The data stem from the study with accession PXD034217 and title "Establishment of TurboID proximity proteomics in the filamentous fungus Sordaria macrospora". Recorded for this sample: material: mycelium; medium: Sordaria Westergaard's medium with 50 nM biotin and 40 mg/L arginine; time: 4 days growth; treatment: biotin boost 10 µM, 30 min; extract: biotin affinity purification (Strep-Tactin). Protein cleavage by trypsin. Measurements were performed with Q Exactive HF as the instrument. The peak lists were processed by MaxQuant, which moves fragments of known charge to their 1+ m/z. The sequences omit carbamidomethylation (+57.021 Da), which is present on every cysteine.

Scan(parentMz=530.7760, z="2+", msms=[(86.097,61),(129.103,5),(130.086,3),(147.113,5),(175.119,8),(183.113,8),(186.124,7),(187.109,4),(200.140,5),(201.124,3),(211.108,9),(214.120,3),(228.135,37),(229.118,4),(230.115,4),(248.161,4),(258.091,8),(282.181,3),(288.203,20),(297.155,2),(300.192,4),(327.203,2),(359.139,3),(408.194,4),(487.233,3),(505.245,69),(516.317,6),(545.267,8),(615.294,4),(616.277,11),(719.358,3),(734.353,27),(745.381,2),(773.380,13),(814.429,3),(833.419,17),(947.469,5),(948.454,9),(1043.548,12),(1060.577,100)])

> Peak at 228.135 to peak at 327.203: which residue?
The residue matching the gap of 99.068 is valine (V), residue mass 99.068.

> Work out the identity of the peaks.
y4 (505.245), L/I immonium (86.097), b2 (228.135), y6 (734.353), y7 (833.419), y5-NH3 (616.277), b2-NH3 (211.108), internal PC (258.091), internal VT-H2O (183.113), internal NV-CO (186.124), y8 (947.469), y1-H2O (129.103), y1 (147.113), a2 (200.140), y5-H2O (615.294), y3 (408.194), y2 (248.161), internal TQ (230.115), internal PCT (359.139), internal NV (214.120), y1-NH3 (130.086), internal VT (201.124), y4-H2O (487.233), b3 (327.203)

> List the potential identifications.
INVTQPCTK
Conf.: secure

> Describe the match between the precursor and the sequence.
The mass error is -0.8 ppm, as the calculated m/z is 530.7764.

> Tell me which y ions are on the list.
y1, y2, y3, y4, y6, y7 and y8.

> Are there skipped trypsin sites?
Count: 0.

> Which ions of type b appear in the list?
b2 and b3.